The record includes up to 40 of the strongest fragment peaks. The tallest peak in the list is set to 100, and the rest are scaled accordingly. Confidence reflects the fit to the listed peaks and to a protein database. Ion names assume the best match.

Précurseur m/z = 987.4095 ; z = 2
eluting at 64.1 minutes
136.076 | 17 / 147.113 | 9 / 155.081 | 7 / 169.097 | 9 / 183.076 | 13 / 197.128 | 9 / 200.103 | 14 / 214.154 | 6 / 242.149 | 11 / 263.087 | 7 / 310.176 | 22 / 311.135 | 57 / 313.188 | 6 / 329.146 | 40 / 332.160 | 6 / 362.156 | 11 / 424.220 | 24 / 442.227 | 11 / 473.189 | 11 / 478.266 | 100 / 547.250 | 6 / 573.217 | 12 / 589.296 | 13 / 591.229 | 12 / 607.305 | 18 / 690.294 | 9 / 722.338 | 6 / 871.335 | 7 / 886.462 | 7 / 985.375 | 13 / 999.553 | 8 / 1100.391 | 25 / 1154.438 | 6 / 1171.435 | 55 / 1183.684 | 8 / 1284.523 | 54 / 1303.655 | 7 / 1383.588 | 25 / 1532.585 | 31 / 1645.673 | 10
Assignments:
- y1, 147.113
- y2, 310.176
- y4, 478.266
- y5, 607.305
- y6, 722.338
- y7, 871.335
- y8, 985.375
- y9, 1100.391
- y10, 1171.435
- y11, 1284.523
- y12, 1383.588
- y13, 1532.585
- y14, 1645.673
- b3, 329.146
- b4, 442.227
- b5, 591.229
- b6, 690.294
- y5-H2O, 589.296
- b2-H2O, 183.076
- b3-H2O, 311.135
- b4-H2O, 424.220
- b5-H2O, 573.217
- internal PA, 169.097
- internal AQ, 200.103
- internal QL-CO, 214.154
- internal QL, 242.149
- internal LC(mmts), 263.087
- internal AQL, 313.188
- internal PAY, 332.160
- internal LC(mmts)V, 362.156
- Y immonium, 136.076
Proposed peptide: EAQLC(mmts)VLADNC(mmts)DEPAYK
Reliability: 99%
Mods: methylthio (MMTS) blocking on C5 and methylthio (MMTS) blocking on C11
Intensity explained: 91%
Cleavages seen: 13 of 16
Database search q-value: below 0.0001

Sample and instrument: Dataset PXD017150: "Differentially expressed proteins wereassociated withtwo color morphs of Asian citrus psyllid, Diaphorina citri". Sampled organism(s): Diaphorina citri. Digestion was done with trypsin. Recorded on Q Exactive.